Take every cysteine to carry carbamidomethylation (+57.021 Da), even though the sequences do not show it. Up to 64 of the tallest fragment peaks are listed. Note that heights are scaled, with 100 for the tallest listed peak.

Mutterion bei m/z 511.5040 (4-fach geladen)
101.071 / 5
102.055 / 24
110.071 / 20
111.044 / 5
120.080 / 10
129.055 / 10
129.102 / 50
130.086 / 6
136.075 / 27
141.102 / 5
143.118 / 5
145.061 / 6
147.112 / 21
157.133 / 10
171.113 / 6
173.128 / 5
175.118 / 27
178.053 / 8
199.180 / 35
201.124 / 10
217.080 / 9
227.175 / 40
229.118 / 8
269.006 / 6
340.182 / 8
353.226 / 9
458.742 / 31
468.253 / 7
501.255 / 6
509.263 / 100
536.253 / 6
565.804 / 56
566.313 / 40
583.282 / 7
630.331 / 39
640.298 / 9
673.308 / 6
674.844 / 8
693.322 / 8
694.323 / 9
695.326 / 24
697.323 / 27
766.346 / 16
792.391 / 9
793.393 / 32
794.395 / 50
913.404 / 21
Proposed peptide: RPVDDGGSEITGYHVERR (confident)
Modifications: none; Precursor error: -3.0 ppm; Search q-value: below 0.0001; Protein match: Titin (TTN, Q8WZ42); Protein positions: 21521-21538; Order taken from the database: R1-V3, G12-V15, E16-R17
Ions assigned: 175.12 y_1; 458.74 y_7^2; 509.26 y_8^2; 565.80 y_9^2; 630.33 y_10^2; 353.23 b_3; 468.25 b_4; 583.28 b_5; 640.30 b_6; 697.32 b_7; 913.40 b_9; 792.39 b_15^2; 340.18 y_5-NH3^2; 766.35 b_8-H2O; 145.06 GS internal; 201.12 VE-CO internal; 217.08 SE internal; 229.12 VE internal; 102.06 Imm-E; 110.07 Imm-H; 136.08 Imm-Y

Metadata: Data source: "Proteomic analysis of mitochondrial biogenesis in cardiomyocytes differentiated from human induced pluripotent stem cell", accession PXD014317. The study covers Homo sapiens and Mus musculus. Recorded for this sample: material: iPSC-derived cardiomyocytes; time: day 105 of differentiation; extract: mitochondria-enriched protein extract. Proteins were digested with trypsin. The mass spectrometer was Q Exactive.